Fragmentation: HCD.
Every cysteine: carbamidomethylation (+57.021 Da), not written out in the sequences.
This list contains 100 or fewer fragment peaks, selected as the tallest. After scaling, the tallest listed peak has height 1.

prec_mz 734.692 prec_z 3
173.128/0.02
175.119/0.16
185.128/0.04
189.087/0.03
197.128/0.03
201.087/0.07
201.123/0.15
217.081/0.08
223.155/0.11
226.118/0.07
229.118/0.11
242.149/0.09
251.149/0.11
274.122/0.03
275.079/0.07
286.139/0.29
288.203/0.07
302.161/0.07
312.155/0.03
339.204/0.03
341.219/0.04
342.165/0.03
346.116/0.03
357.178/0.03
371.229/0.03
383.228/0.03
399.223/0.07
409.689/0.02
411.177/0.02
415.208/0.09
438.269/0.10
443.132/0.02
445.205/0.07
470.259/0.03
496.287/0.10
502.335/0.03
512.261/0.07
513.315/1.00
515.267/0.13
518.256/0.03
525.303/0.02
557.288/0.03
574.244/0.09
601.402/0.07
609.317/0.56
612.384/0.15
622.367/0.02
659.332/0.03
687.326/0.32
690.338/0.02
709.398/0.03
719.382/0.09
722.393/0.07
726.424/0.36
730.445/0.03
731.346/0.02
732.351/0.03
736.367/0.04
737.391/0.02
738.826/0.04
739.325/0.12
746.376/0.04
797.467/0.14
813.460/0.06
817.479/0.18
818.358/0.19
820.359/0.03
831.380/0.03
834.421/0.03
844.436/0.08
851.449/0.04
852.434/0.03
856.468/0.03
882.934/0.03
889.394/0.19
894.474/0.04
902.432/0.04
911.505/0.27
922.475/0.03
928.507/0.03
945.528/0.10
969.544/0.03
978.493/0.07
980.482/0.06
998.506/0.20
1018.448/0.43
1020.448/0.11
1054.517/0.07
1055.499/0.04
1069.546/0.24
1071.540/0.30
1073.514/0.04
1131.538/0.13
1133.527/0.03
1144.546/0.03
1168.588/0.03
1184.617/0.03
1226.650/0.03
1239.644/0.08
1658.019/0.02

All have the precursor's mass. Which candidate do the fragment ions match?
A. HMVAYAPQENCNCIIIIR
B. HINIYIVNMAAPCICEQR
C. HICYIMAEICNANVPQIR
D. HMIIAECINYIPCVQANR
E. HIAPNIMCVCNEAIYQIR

It is C, HICYIMAEICNANVPQIR. Totals of matched b and y ions: 2 for A, 2 for B, 20 for C, 1 for D and 3 for E.

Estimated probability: 99%
What each peak is: y1 = 175.119, int VP = 197.128, int AE = 201.087, a2 = 223.155, int PQ = 226.118, int QI = 242.149, b2 = 251.149, int IC = 274.122, int CN = 275.079, y2 = 288.203, int PQI = 339.204, int CNA = 346.116, b6++ = 409.689, b3 = 411.177, int VPQI = 438.269, b7++ = 445.205, y4-NH3 = 496.287, y4 = 513.315, b4 = 574.244, y5 = 612.384, a5 = 659.332, b5 = 687.326, y6-NH3 = 709.398, y6 = 726.424, b12++ = 738.826, y7 = 797.467, b6 = 818.358, b7 = 889.394, y8-NH3 = 894.474, y8 = 911.505, b8 = 1018.448, y9-NH3 = 1054.517, y9 = 1071.540, b9 = 1131.538, y10 = 1184.617